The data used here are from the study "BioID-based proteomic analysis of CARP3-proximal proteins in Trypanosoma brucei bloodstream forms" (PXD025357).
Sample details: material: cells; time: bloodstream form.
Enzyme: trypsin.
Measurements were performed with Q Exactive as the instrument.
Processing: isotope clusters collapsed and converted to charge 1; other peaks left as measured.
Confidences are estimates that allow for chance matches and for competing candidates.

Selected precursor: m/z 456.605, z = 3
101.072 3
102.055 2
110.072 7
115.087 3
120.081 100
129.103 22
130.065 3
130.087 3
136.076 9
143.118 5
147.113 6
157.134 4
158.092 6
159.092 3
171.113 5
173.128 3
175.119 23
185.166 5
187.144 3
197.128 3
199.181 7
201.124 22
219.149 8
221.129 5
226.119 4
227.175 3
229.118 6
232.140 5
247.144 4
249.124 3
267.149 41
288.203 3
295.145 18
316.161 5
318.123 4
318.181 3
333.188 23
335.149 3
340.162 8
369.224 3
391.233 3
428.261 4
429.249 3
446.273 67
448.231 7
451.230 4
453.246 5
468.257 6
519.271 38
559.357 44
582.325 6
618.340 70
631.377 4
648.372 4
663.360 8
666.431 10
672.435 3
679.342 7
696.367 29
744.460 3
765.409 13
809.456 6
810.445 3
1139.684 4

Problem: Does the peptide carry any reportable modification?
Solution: The answer is no.

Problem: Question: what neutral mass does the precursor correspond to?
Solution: It comes to 1366.793 Da, via (m/z − 1.00728) × 3.

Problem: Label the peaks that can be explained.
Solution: 446.273 (y4); 559.357 (y5); 696.367 (b6); 175.119 (y1); 333.188 (y3); 201.124 (a2); 340.162 (internal PQN); 679.342 (b6-NH3); 582.325 (b5); 158.092 (y1-NH3); 229.118 (b2); 468.257 (internal KPQN); 809.456 (b7); 232.140 (y2); 316.161 (y3-NH3); 453.246 (internal PQNL); 1139.684 (y10); 428.261 (y4-H2O); 672.435 (y6); 101.072 (imm. Q); 429.249 (y4-NH3)

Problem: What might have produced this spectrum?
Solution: DLKPQNLLLTGR - confident, 99%

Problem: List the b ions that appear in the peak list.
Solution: b2, b5, b6 and b7.

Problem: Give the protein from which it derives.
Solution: non-specific serine/threonine protein kinase (Tb03.1J15.60, Q57XZ0), residues 349 to 360.

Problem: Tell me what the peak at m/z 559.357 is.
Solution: At m/z 559.357 the ion is y5, which denotes the last 5 residues (LLTGR), charge 1+.

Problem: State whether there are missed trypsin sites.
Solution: Zero missed sites.